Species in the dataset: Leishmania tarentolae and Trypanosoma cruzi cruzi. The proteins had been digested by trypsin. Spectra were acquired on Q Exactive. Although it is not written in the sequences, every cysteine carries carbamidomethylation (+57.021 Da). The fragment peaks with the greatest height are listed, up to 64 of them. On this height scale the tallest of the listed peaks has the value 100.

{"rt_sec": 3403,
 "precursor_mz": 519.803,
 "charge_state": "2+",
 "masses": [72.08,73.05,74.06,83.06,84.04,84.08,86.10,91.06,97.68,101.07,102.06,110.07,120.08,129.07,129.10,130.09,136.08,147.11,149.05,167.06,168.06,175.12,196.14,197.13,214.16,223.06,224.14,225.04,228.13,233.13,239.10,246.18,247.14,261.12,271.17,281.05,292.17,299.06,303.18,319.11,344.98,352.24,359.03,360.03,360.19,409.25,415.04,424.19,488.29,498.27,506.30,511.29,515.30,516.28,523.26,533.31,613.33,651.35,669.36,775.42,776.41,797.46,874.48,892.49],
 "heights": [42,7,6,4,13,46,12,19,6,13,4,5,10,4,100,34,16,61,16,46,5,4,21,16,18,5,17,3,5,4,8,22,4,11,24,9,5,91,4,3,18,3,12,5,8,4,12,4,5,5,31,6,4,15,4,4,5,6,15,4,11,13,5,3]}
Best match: QLKYPYVK
Confidence: 99%
Molecular formula: C51H79N11O12
Calculated monoisotopic mass: 1037.5910 Da
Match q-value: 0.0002
Measured neutral mass: 1037.591 Da
Peak identities: [(72.08, "Imm-V"), (84.04, "Imm-Q-NH3"), (84.08, "Imm-K-NH3"), (86.10, "Imm-L/I"), (101.07, "a1"), (129.10, "y1-H2O"), (130.09, "y1-NH3"), (136.08, "Imm-Y"), (147.11, "y1"), (214.16, "a2"), (224.14, "b2-H2O"), (246.18, "y2"), (352.24, "b3-H2O"), (360.19, "internal PYV"), (409.25, "y3"), (424.19, "internal YPY"), (488.29, "y4-H2O"), (506.30, "y4"), (511.29, "prec-NH3++"), (515.30, "b4-H2O"), (516.28, "b4-NH3"), (523.26, "internal YPYV"), (533.31, "b4"), (613.33, "b5-NH3"), (669.36, "y5"), (775.42, "b6-H2O"), (776.41, "b6-NH3"), (797.46, "y6"), (874.48, "b7-H2O"), (892.49, "b7")]